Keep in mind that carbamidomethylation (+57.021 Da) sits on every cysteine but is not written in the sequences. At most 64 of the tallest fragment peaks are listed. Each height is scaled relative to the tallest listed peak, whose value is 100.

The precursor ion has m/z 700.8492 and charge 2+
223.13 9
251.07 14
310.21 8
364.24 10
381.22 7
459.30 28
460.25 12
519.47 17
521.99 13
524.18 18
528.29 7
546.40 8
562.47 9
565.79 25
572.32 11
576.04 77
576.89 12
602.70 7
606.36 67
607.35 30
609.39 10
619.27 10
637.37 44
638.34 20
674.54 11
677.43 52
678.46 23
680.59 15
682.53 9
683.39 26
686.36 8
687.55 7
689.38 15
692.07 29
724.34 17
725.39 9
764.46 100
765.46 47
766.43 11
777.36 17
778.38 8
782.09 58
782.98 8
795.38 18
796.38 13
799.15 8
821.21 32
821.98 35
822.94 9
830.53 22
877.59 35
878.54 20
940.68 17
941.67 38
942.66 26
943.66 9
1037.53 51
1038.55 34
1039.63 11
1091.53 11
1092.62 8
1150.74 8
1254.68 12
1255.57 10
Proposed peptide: SYICLSAPQAYK
Estimated probability: 99%
Modified residues: only the fixed ones | Calculated monoisotopic mass: 1399.6806 Da | Share of listed intensity explained: 62% | Bond coverage: 9 of 11 | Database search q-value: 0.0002 | Protein: Peptidase M11 gametolysin domain-containing protein (CHLRE_03g144564v5, A8J363) | Location: 475-486 | Organism: Chlamydomonas reinhardtii | Precursor neutral mass: 1399.684 Da
What each peak is:
- y2+, 310.21
- y3+, 381.22
- y5+, 606.36
- y6+, 677.43
- y7+, 764.46
- y8+, 877.59
- y9+, 1037.53
- y9++, 519.47
- y10+, 1150.74
- y10++, 576.04
- b2+, 251.07
- b3+, 364.24
- b4+, 524.18
- b5+, 637.37
- b6+, 724.34
- b7+, 795.38
- b10+, 1091.53
- b11+, 1254.68
- b5-H2O+, 619.27
- b7-H2O+, 777.36
- a2+, 223.13
- a5+, 609.39
- precursor-H2O++, 692.07
- y5+ iso1, 607.35
- b5+ iso1, 638.34
- y6+ iso1, 678.46
- b6+ iso1, 725.39
- y7+ iso1, 765.46
- y8+ iso1, 878.54
- y9+ iso1, 1038.55
- b10+ iso1, 1092.62
- b11+ iso1, 1255.57

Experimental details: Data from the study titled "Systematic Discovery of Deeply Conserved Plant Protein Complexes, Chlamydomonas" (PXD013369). The material is from Chlamydomonas reinhardtii. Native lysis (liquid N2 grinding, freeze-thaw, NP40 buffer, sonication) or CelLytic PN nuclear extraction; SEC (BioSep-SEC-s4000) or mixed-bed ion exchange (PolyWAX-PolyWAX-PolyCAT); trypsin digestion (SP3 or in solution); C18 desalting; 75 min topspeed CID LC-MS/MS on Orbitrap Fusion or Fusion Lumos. The sample: run type: fraction series; strain: UTEX 2337 (cell wall-less); material: whole cells; extract: nuclear extract (CelLytic PN kit); method: size exclusion fractionation (BioSep-SEC-s4000), Orbitrap Fusion; fraction: 27. Peptides were generated by digestion with trypsin. Fragments were measured at unit resolution, so match them within 0.5 m/z.